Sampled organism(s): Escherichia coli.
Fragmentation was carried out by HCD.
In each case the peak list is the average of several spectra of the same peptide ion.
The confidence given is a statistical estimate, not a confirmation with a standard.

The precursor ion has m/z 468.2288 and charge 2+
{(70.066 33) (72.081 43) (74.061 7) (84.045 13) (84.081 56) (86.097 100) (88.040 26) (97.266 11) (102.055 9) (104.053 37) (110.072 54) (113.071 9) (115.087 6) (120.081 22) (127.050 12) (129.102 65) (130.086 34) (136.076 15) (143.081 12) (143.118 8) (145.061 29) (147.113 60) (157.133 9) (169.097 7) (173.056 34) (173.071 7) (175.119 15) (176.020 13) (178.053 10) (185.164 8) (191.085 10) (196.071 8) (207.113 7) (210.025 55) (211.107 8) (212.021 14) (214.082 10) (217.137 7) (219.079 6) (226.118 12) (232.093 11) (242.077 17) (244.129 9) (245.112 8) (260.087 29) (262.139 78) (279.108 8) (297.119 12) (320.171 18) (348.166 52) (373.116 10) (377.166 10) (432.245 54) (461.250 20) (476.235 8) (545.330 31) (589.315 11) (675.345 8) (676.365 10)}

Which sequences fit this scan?
DGSMIGLN[Deamidated]K
Confidence: secure

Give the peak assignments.
  86.10 imm. L/I
  262.14 y2
  129.10 y1-H2O
  147.11 y1
  84.08 imm. K-NH3
  432.25 y4
  104.05 imm. M
  173.06 b2
  130.09 y1-NH3
  545.33 y5
  260.09 b3
  145.06 a2
  88.04 a1
  242.08 b3-H2O
  232.09 a3
  191.09 internal SM-CO
  373.12 b4-H2O
  676.37 y6
  244.13 y2-H2O
  245.11 y2-NH3
  219.08 internal SM

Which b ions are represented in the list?
b2 and b3.

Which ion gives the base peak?
You are looking at imm. L/I at m/z 86.097, which corresponds to the immonium ion of leucine or isoleucine.

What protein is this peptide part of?
Ribonucleoside-diphosphate reductase 1 subunit beta (nrdB, P69924), residues 294 to 302.

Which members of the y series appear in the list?
y1, y2, y4, y5 and y6.